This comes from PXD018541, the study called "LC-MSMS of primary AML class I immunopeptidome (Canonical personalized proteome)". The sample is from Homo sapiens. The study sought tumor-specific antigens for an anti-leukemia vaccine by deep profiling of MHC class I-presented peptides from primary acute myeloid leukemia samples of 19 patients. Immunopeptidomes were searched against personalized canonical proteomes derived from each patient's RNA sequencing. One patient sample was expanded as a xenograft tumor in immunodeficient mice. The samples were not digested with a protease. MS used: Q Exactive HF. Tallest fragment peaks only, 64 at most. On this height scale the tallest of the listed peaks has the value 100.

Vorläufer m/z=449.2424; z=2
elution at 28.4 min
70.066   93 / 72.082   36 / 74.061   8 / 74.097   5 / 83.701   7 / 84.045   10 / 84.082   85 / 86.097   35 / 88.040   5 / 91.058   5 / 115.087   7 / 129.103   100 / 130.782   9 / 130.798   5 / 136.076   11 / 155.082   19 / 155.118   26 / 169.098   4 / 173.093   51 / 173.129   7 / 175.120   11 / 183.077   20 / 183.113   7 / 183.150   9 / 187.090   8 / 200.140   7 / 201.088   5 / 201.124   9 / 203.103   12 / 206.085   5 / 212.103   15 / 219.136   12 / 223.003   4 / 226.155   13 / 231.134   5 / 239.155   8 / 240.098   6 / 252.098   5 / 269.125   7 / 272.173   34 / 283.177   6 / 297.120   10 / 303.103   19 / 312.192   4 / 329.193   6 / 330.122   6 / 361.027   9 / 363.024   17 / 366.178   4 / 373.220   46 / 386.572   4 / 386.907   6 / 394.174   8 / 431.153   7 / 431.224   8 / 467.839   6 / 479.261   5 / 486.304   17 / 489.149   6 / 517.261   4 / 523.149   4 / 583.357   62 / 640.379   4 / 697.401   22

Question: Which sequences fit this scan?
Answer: EAGGPLTPR, probability 99%

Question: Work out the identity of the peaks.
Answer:
  175.12 y1
  272.17 y2
  373.22 y3
  486.30 y4
  583.36 y5
  640.38 y6
  697.40 y7
  201.09 b2
  283.18 y5-H2O 2+
  183.08 b2-H2O
  240.10 b3-H2O
  297.12 b4-H2O
  394.17 b5-H2O
  173.09 a2
  155.08 GP internal
  212.10 GGP internal
  312.19 PLT internal
  70.07 immonium P
  74.06 immonium T
  84.05 immonium E-H2O
  86.10 immonium L/I

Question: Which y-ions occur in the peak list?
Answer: y1, y2, y3, y4, y5, y6 and y7.

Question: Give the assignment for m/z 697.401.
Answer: That's y7 at m/z 697.401, in other words the last 7 residues (GGPLTPR), charge 1+.

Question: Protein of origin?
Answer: ETS domain-containing transcription factor ERF (ERF, P50548), residues 520 to 528.

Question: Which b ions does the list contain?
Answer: b2.